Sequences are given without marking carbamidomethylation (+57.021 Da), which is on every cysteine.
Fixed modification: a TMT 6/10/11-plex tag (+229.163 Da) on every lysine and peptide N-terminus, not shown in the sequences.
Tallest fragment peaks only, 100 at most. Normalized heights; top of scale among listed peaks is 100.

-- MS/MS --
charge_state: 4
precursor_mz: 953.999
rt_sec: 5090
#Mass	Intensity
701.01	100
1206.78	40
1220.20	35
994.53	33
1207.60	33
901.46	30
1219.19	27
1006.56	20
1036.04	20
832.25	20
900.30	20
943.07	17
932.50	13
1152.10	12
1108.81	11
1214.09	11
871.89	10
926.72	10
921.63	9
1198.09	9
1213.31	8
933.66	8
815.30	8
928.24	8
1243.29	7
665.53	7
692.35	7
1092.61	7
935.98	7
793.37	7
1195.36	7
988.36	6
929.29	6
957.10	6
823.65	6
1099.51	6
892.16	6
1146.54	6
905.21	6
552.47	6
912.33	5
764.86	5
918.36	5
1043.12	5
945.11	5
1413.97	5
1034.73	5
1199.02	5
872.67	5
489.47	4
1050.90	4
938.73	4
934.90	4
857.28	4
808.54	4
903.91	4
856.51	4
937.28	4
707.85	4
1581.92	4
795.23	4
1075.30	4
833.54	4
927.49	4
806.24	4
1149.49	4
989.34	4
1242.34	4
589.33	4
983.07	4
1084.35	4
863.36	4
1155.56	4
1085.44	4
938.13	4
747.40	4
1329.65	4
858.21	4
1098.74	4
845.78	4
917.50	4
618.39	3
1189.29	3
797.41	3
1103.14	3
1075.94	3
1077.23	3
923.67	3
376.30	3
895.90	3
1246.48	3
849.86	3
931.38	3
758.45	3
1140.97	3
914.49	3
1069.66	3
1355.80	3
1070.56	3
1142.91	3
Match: ETEQDRPSQNNTIGLVGQTDAPEVTREELK (0.99)
Calculated monoisotopic mass: 3811.9594 Da; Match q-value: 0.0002; Protein's organism: Homo sapiens; Order not shown by the fragments: E1-E3, Q4-D5, P7-T12, G17-D20, P22-R26
Marked peaks:
- y_10++, 701.01
- b_20++, 1206.78
- y_25+++, 994.53
- y_14++, 901.46
- b_16++, 1006.56
- y_17++, 1036.04
- b_5, 832.25
- b_14++, 900.30
- b_13++, 871.89
- b_20-H2O++, 1198.09
- b_5-NH3 or b_12++, 815.30
- y_18++, 1092.61
- b_6, 988.36
- b_15++, 957.10
- y_2, 489.47
- b_6 isotope, 989.34
- b_3, 589.33
- b_8-NH3, 1155.56
- y_4, 747.40
- y_9, 1329.65
- y_3, 618.39
- y_1, 376.30

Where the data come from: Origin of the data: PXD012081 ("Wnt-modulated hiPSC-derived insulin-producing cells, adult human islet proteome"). The sample was obtained from Homo sapiens. The study tests whether modulating Wnt signalling (WNT3A, WNT4, WNT5A, WNT5B, WNT5A plus WNT5B, or the tankyrase inhibitor G007-LK) helps hiPSC-derived stage 7 insulin-producing cells mature toward adult human islets. Cells from three hiPSC lines at stages S6, S7 day 7, S7 day 14 and Wnt-modulated S7 cells, together with pooled adult human islets, were compared by TMT 11-plex global proteomics. Each LC-MS run is one basic-pH fraction of a multiplexed pool, so each run holds all conditions. Sample details: run type: fraction series; material: hiPSC-derived pancreatic endocrine cells and adult pancreatic islets (mixed in TMT pool); extract: basic pH reversed-phase peptide fraction. The peptides result from digestion with trypsin. Data were collected with CID fragmentation on Orbitrap Fusion. Expect fragment mass errors of up to 0.5 m/z.